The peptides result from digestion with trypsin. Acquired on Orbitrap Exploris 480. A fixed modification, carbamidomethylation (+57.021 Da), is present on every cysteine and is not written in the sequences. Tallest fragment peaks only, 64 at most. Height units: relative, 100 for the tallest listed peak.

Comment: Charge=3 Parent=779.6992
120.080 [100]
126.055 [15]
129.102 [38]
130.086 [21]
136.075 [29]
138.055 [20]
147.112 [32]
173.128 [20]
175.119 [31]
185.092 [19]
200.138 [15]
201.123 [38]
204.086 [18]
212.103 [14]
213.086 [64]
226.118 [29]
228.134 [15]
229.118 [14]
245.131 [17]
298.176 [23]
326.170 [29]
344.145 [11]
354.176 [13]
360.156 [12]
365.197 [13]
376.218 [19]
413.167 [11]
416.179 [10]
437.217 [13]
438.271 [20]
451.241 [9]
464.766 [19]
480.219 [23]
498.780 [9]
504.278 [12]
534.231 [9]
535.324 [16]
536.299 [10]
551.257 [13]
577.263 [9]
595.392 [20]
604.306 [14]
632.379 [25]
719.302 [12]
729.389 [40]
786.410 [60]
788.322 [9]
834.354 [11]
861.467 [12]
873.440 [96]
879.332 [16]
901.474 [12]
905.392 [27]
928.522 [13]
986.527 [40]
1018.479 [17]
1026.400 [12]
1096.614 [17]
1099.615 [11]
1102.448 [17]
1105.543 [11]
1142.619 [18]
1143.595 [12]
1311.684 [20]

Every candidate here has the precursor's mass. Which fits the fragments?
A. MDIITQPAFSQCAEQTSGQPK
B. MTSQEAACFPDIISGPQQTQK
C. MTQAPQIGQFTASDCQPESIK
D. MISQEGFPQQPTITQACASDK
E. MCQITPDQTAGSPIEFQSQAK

B, i.e. MTSQEAACFPDIISGPQQTQK. Matches (b and y ions) = 2 for A, 13 for B, 1 for C, 3 for D and 1 for E.

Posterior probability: 0.99
Fragment assignments: 147.11 [y1 +K], 376.22 [y3 +TQ], 504.28 [y4 +Q], 729.39 [y6 +PQ], 365.20 [y6++], 786.41 [y7 +G], 873.44 [y8 +S], 986.53 [y9 +I], 1099.62 [y10 +I], 1311.68 [y12 +PD], 719.30 [b7], 879.33 [b8 +C], 1026.40 [b9 +F], 129.10 [y1-H2O], 130.09 [y1-NH3], 326.17 [int PDI], 354.18 [int PQQ], 360.16 [int FPD], 416.18 [int SQEA], 120.08 [immonium F]